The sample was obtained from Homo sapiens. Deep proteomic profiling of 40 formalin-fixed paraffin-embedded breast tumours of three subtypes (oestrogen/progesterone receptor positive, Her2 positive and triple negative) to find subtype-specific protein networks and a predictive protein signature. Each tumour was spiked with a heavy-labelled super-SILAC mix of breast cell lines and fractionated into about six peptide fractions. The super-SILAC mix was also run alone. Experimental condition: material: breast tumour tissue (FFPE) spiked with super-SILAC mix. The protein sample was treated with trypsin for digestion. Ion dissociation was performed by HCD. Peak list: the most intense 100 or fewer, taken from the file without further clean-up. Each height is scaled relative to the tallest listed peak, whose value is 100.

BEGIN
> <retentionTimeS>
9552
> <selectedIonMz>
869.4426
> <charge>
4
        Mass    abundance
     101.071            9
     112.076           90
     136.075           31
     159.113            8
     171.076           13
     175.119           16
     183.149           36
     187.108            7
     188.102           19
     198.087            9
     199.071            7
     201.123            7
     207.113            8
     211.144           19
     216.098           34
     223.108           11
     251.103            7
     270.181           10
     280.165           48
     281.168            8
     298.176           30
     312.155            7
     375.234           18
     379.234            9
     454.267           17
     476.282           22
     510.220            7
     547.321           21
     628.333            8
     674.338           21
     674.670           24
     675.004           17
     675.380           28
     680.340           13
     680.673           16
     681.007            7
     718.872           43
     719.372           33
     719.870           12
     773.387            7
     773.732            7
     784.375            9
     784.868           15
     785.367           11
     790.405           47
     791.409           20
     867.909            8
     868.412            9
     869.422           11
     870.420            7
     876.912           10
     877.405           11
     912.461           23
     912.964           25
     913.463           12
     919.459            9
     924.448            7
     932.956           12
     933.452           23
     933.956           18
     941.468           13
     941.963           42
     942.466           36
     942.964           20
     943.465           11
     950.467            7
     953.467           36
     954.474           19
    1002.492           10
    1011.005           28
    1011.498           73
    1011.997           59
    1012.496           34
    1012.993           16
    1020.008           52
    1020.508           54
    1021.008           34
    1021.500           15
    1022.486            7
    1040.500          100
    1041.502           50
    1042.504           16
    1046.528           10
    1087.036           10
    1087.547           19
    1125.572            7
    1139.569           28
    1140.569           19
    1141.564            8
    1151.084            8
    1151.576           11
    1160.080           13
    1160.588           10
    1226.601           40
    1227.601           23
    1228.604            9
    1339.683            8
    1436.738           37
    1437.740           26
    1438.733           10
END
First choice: QSPVDIDTHTAKYDPSLK(ac)PLSVSYDQATSLR (80%) or QSPVDIDTHTAK(ac)YDPSLKPLSVSYDQATSLR (5%)
Too few site-determining ions to place the modification firmly.
Protein's organism: Homo sapiens
Precursor neutral mass: 3473.741 Da
Interpreted peaks, taking the likeliest candidate:
y(9) 1040.500
b(18)-NH3(2+) 1011.498
b(18)-NH3(2+) isotope 1011.997
b(18)(2+) isotope 1020.508
b(18)(2+) 1020.008
y(9) isotope 1041.502
int. PSL-H2O 280.165
y(7) 790.405
y(13)(2+) 718.872
y(11) 1226.601
y(13) 1436.738
y(8) 953.467
int. PL-CO 183.149
b(2) 216.098
b(18)-NH3(2+) 2nd isotope 1012.496
b(18)(2+) 2nd isotope 1021.008
y(13)(2+) isotope 719.372
immonium Y 136.075
int. PSL 298.176
y(6) 675.380
b(18)-H2O(2+) 1011.005
y(10) 1139.569
y(13) isotope 1437.740
y(11) isotope 1227.601
y(4) 476.282
y(5) 547.321
y(28)(4+) 791.409
int. PL 211.144
y(10) isotope 1140.569
a(2) 188.102
y(8) isotope 954.474
y(3) 375.234
b(18)(3+) isotope 680.673
y(9) 2nd isotope 1042.504
b(18)-NH3(2+) 3rd isotope 1012.993
y(1) 175.119
b(21)-NH3(2+) 1160.080
b(18)(3+) 680.340
y(13)(2+) 2nd isotope 719.870
int. SY-CO 223.108
b(21)-NH3(2+) isotope 1160.588
y(13) 2nd isotope 1438.733
y(11) 2nd isotope 1228.604
b(2)-H2O 198.087
a(1) 101.071
int. PSL-H2O isotope 281.168
y(10) 2nd isotope 1141.564
int. SV-CO 159.113
y(12) 1339.683
b(5)-NH3 510.220
int. PVD 312.155
int. SL 201.123
b(18)(3+) 2nd isotope 681.007
int. SY 251.103
int. SV 187.108
y(9)-H2O 1022.486
b(2)-NH3 199.071